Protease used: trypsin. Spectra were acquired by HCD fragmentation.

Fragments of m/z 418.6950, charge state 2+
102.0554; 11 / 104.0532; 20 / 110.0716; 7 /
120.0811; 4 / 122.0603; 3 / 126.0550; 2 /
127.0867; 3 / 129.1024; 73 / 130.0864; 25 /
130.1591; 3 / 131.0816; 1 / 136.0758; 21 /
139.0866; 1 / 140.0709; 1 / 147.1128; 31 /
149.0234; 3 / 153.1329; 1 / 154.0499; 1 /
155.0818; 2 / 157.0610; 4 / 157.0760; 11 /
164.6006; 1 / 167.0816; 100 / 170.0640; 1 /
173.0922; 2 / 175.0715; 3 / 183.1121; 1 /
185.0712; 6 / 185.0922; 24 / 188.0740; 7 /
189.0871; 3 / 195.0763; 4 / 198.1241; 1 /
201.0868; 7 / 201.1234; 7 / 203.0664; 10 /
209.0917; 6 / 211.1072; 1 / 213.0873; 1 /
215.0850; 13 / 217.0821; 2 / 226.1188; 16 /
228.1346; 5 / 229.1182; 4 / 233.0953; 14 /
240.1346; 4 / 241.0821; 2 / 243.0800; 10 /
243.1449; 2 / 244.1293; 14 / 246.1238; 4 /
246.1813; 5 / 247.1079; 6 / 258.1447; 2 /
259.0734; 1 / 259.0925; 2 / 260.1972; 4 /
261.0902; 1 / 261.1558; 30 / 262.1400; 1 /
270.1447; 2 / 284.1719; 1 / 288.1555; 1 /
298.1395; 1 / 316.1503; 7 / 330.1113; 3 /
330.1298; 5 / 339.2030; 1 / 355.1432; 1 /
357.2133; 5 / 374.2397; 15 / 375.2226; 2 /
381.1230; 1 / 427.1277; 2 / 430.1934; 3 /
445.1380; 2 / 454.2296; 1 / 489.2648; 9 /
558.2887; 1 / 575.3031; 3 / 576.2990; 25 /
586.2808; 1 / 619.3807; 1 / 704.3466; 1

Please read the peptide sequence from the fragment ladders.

The neutral mass calculated from the precursor m/z 418.6950 and charge 2+ is 835.375 Da.

y series from the C-terminal end, starting value H2O + H+ (19.018):
y1 147.1128: +128.0950 = K
y2 261.1558: +114.0430 = N
y3 374.2397: +113.0839 = L/I
y4 489.2648: +115.0251 = D
y5 576.2990: +87.0342 = S
Step from the final y ion to the whole peptide (MH+): 260.08 = a gap, perhaps E + M

Putting the steps together: [260.08]SDLNK. This is not a full sequence. Leu and Ile weigh the same, so both are written L.

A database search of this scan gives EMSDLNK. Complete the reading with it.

Gap 260.08 -> EM (260.083)
Whole peptide: calculated 835.375 Da, measured 835.375.

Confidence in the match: confident, 99%
Fragment matches: a1 = 102.0554 | immonium M = 104.0532 | y1-H2O = 129.1024 | y1-NH3 = 130.0864 | y1 = 147.1128 | a2 = 233.0953 | b2-H2O = 243.0800 | y2-H2O = 243.1449 | y2-NH3 = 244.1293 | b2 = 261.0902 | y2 = 261.1558 | internal SDL-H2O = 298.1395 | internal SDL = 316.1503 | b3-H2O = 330.1113 | y3-NH3 = 357.2133 | y3 = 374.2397 | internal SDLN = 430.1934 | b4-H2O = 445.1380 | y4 = 489.2648 | y5-H2O = 558.2887 | y5 = 576.2990